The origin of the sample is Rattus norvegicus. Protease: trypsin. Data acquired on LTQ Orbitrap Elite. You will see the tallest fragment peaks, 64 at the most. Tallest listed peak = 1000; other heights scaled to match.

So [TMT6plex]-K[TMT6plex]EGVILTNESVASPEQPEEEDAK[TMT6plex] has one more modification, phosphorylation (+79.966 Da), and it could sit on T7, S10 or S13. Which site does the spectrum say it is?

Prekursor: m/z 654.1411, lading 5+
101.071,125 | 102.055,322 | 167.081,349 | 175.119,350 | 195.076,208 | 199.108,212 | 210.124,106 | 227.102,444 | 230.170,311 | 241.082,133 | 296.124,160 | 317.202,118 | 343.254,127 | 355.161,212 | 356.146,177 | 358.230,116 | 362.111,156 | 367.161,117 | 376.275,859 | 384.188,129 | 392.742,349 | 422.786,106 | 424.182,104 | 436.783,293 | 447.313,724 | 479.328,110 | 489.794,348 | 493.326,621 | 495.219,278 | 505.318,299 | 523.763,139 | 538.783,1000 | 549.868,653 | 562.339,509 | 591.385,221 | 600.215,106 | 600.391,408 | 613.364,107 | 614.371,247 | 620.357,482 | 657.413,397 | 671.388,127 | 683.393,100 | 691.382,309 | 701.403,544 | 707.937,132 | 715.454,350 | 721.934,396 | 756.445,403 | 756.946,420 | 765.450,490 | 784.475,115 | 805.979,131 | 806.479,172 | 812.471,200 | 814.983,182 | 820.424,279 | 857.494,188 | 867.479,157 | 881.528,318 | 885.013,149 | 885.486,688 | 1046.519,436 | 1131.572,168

The assignment to S13 agrees with b10++ at 765.450 and b11++ at 814.983, while the assignment to S10 does not. There is a fit between b7++ at 600.391, b8++ at 657.413 and b10++ at 765.450 and S13, and none between b7++ at 600.391, b8++ at 657.413 and b10++ at 765.450 and T7. The site is S13: [TMT6plex]-K[TMT6plex]EGVILTNESVAS[Phospho]PEQPEEEDAK[TMT6plex].

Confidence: probable, 85%
Runners-up: [TMT6plex]-K[TMT6plex]EGVILTNES[Phospho]VASPEQPEEEDAK[TMT6plex] - outside chance, 10%
Annotated peaks under the best match: immonium Q at 101.071, immonium E at 102.055, internal PE-CO at 199.108, internal PE at 227.102, tag ion at 230.170, internal PEQ at 355.161, internal PEE at 356.146, y1 at 376.275, b4++ at 436.783, y2 at 447.313, b5++ at 493.326, y7++ at 523.763, b6++ at 549.868, y3 at 562.339, b7-H2O++ at 591.385, internal PEEED at 600.215, b7++ at 600.391, b8++ at 657.413, y4 at 691.382, b9++ at 721.934, b10-H2O++ at 756.445, b10-H2O++ isotope at 756.946, b10++ at 765.450, b11-H2O++ at 805.979, b11-NH3++ at 806.479, b11++ at 814.983, y5 at 820.424, b13-H3PO4++ at 885.013, y7 at 1046.519